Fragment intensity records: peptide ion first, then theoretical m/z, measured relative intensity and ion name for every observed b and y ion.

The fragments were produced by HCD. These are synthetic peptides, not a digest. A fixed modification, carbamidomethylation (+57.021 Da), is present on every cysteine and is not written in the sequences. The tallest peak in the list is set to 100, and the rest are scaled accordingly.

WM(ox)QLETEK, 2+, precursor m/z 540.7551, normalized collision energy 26
147.11   16 y1
276.16   9 y2
334.12   36 b2
377.20   29 y3
447.72   6 y7++
462.18   7 b3
506.25   20 y4
575.26   5 b4
619.33   30 y5
704.31   5 b5
747.39   100 y6
805.35   2 b6
894.42   67 y7
934.40   2 b7

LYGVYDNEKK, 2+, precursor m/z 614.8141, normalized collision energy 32
147.11   9 y1
275.21   18 y2
277.15   42 b2
334.18   43 b3
398.70   6 y6++
404.25   4 y3
433.24   4 b4
448.23   3 y7++
476.74   18 y8++
518.29   17 y4
558.27   30 y9++
633.32   14 y5
796.38   56 y6
895.45   11 y7
952.47   100 y8
1115.54   17 y9

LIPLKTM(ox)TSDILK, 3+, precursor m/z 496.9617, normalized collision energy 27
147.11   5 y1
227.18   13 b2
260.20   3 y2
373.28   3 y3
526.79   11 y9++
583.33   8 y10++
631.85   100 y11++
676.39   1 y6
688.40   1 y12++
823.42   2 y7
924.47   7 y8
1052.57   4 y9
1116.60   2 b10

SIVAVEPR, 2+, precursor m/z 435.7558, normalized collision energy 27
175.12   2 y1
201.12   61 b2
250.65   2 y4++
272.17   32 y2
300.19   15 b3
335.70   7 y6++
371.23   5 b4
401.21   10 y3
500.28   39 y4
571.32   74 y5
670.39   100 y6

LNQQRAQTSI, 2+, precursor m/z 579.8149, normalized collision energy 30
132.10   30 y1
219.13   87 y2
228.13   65 b2
320.18   29 y3
356.19   25 b3
420.23   27 b7++
448.24   14 y4
466.25   10 y8++
470.75   28 b8++
484.25   9 b4
514.27   18 b9++
523.27   10 y9++
640.35   30 b5
675.38   26 y6
711.39   27 b6
803.44   54 y7
839.45   100 b7
931.50   80 y8
940.50   49 b8
1027.53   18 b9
1045.54   30 y9

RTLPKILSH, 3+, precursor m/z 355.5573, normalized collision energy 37
156.08   100 y1
243.11   52 y2
258.16   22 b2
355.24   1 b6++
356.19   14 y3
371.24   52 b3
468.29   2 b4
469.28   5 y4
596.39   12 b5

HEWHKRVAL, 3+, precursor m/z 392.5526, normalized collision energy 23
132.10   68 y1
203.14   9 y2
267.11   31 b2
293.71   22 y5++
295.63   43 b4++
359.67   33 b5++
362.23   22 y6++
437.73   9 b6++
453.19   8 b3
455.27   48 y7++
458.31   41 y4
487.26   18 b7++
519.80   82 y8++
522.78   74 b8++
586.40   100 y5
590.25   8 b4
723.46   11 y6

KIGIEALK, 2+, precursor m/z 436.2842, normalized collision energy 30
147.11   28 y1
242.19   8 b2
260.20   12 y2
331.23   15 y3
412.29   1 b4
460.28   11 y4
541.33   3 b5
573.36   3 y5
612.37   13 b6
630.38   100 y6
725.46   8 b7
743.47   58 y7

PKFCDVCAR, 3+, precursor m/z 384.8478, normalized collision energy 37
175.12   52 y1
203.60   2 y3++
226.15   20 b2
246.16   30 y2
324.64   3 b5++
373.22   13 b3
406.19   100 y3
464.19   3 y7++
505.26   28 y4
533.25   5 b4
620.28   8 y5
648.28   7 b5
780.31   7 y6
927.38   4 y7